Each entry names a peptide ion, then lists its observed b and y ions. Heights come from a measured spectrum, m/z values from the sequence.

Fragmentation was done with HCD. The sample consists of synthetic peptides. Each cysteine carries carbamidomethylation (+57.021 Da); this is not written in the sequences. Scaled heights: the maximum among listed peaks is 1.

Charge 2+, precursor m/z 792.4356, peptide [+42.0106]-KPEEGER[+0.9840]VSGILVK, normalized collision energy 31
	Mz 147.113, h 0.310, label y1
	Mz 171.113, h 0.150, label b1
	Mz 246.181, h 0.240, label y2
	Mz 268.166, h 0.120, label b2
	Mz 359.265, h 0.230, label y3
	Mz 397.208, h 0.130, label b3
	Mz 526.251, h 0.130, label b4
	Mz 529.371, h 0.080, label y5
	Mz 556.765, h 0.020, label b10++
	Mz 613.307, h 0.030, label b11++
	Mz 616.403, h 0.270, label y6
	Mz 707.383, h 1.000, label y13++
	Mz 712.315, h 0.070, label b6
	Mz 715.471, h 0.210, label y7
	Mz 872.556, h 0.080, label y8
	Mz 1055.500, h 0.100, label b9
	Mz 1058.620, h 0.180, label y10
	Mz 1112.522, h 0.090, label b10
	Mz 1187.663, h 0.150, label y11
	Mz 1225.606, h 0.090, label b11
	Mz 1316.706, h 0.040, label y12
	Mz 1338.690, h 0.040, label b12
	Mz 1413.758, h 0.080, label y13

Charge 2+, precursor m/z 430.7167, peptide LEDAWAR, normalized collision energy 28
	Mz 175.119, h 0.050, label y1
	Mz 243.134, h 0.220, label b2
	Mz 246.156, h 0.050, label y2
	Mz 358.161, h 0.050, label b3
	Mz 432.235, h 0.110, label y3
	Mz 503.272, h 0.220, label y4
	Mz 618.299, h 1.000, label y5
	Mz 747.342, h 0.410, label y6

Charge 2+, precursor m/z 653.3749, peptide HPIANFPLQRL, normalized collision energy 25
	Mz 235.119, h 0.470, label b2
	Mz 288.203, h 0.010, label y2
	Mz 348.203, h 0.050, label b3
	Mz 419.240, h 0.040, label b4
	Mz 533.283, h 0.020, label b5
	Mz 584.846, h 1.000, label y10++
	Mz 587.828, h 0.100, label b10++
	Mz 626.398, h 0.140, label y5
	Mz 680.352, h 0.040, label b6
	Mz 773.467, h 0.050, label y6
	Mz 887.510, h 0.080, label y7
	Mz 958.547, h 0.190, label y8
	Mz 1071.631, h 0.370, label y9
	Mz 1168.684, h 0.230, label y10

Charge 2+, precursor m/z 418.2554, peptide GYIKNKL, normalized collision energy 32
	Mz 132.102, h 0.210, label y1
	Mz 221.092, h 0.430, label b2
	Mz 260.197, h 0.250, label y2
	Mz 308.213, h 0.230, label y5++
	Mz 374.240, h 0.450, label y3
	Mz 389.745, h 0.180, label y6++
	Mz 502.335, h 1.000, label y4
	Mz 576.314, h 0.160, label b5
	Mz 615.419, h 0.670, label y5

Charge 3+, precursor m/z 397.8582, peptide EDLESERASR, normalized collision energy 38
	Mz 175.119, h 0.230, label y1
	Mz 245.077, h 0.030, label b2
	Mz 245.148, h 0.230, label y4++
	Mz 262.151, h 0.120, label y2
	Mz 309.670, h 0.080, label y5++
	Mz 333.188, h 0.280, label y3
	Mz 353.186, h 1.000, label y6++
	Mz 417.707, h 0.840, label y7++
	Mz 474.249, h 0.380, label y8++
	Mz 531.762, h 0.140, label y9++